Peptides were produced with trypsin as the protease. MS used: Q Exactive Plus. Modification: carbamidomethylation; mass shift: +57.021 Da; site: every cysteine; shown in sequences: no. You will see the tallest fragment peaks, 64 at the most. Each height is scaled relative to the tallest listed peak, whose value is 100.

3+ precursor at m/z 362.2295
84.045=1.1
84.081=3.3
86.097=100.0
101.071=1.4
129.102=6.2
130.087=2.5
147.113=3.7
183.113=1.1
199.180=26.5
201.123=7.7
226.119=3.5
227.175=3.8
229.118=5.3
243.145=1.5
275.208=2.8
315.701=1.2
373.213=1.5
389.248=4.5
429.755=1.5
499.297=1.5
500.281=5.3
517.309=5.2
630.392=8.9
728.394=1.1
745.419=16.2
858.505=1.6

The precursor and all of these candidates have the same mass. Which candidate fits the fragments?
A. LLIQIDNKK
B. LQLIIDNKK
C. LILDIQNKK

LILDIQNKK, choice C.

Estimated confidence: 99%
Annotated peaks: 84.045 immonium Q-17; 84.081 immonium K-17; 86.097 immonium L/I; 101.071 immonium Q; 129.102 y1-18; 130.087 y1-17; 147.113 y1; 199.180 a2; 201.123 int(LD-28); 227.175 b2; 229.118 int(LD); 243.145 int(NK); 275.208 y2; 315.701 y5^2; 373.213 y6^2; 389.248 y3; 429.755 y7^2; 499.297 y4-18; 500.281 y4-17; 517.309 y4; 630.392 y5; 728.394 y6-17; 745.419 y6; 858.505 y7